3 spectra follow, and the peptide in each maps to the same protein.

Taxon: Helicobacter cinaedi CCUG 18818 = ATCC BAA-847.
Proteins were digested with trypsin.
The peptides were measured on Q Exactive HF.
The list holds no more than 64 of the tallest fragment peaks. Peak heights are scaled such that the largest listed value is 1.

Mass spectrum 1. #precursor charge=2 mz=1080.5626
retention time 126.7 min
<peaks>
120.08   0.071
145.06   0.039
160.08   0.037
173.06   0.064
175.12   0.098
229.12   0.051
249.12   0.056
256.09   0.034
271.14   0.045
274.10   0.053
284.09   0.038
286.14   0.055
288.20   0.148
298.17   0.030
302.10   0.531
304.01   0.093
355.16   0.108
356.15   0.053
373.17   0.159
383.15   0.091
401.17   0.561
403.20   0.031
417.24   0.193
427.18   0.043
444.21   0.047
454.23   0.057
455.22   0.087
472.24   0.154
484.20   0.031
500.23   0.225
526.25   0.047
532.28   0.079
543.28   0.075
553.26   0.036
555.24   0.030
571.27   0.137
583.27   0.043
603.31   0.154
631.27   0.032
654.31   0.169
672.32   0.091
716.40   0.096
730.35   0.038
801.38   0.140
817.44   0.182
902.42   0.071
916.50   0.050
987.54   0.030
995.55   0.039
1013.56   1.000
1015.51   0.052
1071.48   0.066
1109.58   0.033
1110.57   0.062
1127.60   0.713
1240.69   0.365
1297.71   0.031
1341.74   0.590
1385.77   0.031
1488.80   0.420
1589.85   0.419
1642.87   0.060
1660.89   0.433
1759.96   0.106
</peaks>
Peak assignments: 120.08 (imm. F) | 145.06 (a2) | 173.06 (b2) | 175.12 (y1) | 229.12 (int(EV)) | 249.12 (int(TF)) | 274.10 (a3) | 284.09 (b3-H2O) | 286.14 (int(GEV)) | 288.20 (y2) | 298.17 (int(PVT)) | 302.10 (b3) | 373.17 (a4) | 383.15 (b4-H2O) | 401.17 (b4) | 417.24 (y3) | 472.24 (a5) | 500.23 (b5) | 532.28 (y4) | 553.26 (b6-H2O) | 571.27 (b6) | 603.31 (y5) | 654.31 (b7-H2O) | 672.32 (b7) | 716.40 (y6) | 801.38 (b8-H2O) | 817.44 (y7) | 902.42 (b9-H2O) | 916.50 (y8) | 995.55 (y9-H2O) | 1013.56 (y9) | 1015.51 (b10-H2O) | 1127.60 (y10) | 1240.69 (y11) | 1341.74 (y12) | 1488.80 (y13) | 1589.85 (y14) | 1642.87 (y15-H2O) | 1660.89 (y15) | 1759.96 (y16)
Top hit: N(deam)GEVVATFTLNPVTLADEIR
Match probability: 99%

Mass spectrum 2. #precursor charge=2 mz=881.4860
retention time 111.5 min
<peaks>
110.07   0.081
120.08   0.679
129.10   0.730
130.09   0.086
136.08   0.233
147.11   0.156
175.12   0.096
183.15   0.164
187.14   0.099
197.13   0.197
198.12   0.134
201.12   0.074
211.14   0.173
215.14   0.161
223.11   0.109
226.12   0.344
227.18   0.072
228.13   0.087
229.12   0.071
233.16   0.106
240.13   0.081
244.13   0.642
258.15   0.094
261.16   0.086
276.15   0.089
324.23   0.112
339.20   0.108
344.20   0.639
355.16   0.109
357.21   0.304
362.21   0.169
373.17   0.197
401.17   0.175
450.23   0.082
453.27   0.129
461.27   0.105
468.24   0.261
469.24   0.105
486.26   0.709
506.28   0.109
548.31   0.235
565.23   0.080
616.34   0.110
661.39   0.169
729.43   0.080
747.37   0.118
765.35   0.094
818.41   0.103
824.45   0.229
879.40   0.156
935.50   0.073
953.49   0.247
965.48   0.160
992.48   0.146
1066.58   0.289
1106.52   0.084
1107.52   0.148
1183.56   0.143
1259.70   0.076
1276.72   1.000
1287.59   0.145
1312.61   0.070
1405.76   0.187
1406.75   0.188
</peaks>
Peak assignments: 129.10 (y1-H2O) | 130.09 (y1-NH3) | 136.08 (imm. Y) | 147.11 (y1) | 201.12 (a2) | 229.12 (b2) | 324.23 (int(PII)) | 339.20 (b3-H2O) | 355.16 (int(N(deam)KE-H2O)) | 357.21 (b3) | 373.17 (int(N(deam)KE)) | 453.27 (int(EPII)) | 461.27 (y4) | 468.24 (b4-H2O) | 486.26 (b4) | 548.31 (y5) | 616.34 (int(PIIEY)) | 661.39 (y6) | 824.45 (y7) | 953.49 (y8) | 1066.58 (y9) | 1276.72 (y11) | 1405.76 (y12) | 1406.75 (y12 M+1)
Top hit: LN(deam)KEPIIEYLSSNIK
Match probability: 95%

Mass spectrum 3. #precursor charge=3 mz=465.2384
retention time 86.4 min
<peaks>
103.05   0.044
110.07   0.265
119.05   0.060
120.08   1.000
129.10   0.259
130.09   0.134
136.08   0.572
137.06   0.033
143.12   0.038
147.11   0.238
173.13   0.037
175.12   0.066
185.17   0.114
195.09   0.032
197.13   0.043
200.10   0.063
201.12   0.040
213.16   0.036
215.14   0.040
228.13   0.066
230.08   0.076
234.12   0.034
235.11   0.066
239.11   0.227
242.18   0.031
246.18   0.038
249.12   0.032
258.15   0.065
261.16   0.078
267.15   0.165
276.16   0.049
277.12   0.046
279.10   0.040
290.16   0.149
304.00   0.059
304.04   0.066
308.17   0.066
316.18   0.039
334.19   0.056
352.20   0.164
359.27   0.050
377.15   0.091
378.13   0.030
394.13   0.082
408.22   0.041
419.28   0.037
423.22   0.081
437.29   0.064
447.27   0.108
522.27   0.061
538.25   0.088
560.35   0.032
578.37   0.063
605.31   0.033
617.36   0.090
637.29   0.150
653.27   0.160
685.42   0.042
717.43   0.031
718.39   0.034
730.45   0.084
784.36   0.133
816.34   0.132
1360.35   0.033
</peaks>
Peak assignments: 110.07 (imm. H) | 120.08 (imm. F) | 129.10 (y1-H2O) | 130.09 (y1-NH3) | 136.08 (imm. Y) | 147.11 (y1) | 197.13 (int(TL-H2O)) | 215.14 (int(TL)) | 239.11 (b2) | 249.12 (int(FE-CO)) | 258.15 (y2-H2O) | 276.16 (y2) | 277.12 (int(FE)) | 279.10 (int(YD)) | 334.19 (b3-H2O) | 352.20 (b3) | 378.13 (int(DN(deam)F)) | 394.13 (int(YDN(deam))) | 423.22 (y3) | 447.27 (b4-H2O) | 538.25 (y4) | 560.35 (b5-H2O) | 578.37 (b5) | 653.27 (y5) | 816.34 (y6)
Top hit: HTLLIYDN(deam)FEK
Match probability: 99%

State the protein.
Aconitate hydratase B (acnB, A0AAI8QH17).

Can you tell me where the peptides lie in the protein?
HTLLIYDNFEK (132-142), NGEVVATFTLNPVTLADEIR (321-340), LNKEPIIEYLSSNIK (611-625).

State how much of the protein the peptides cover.
5% of the protein: 46 of 859 residues.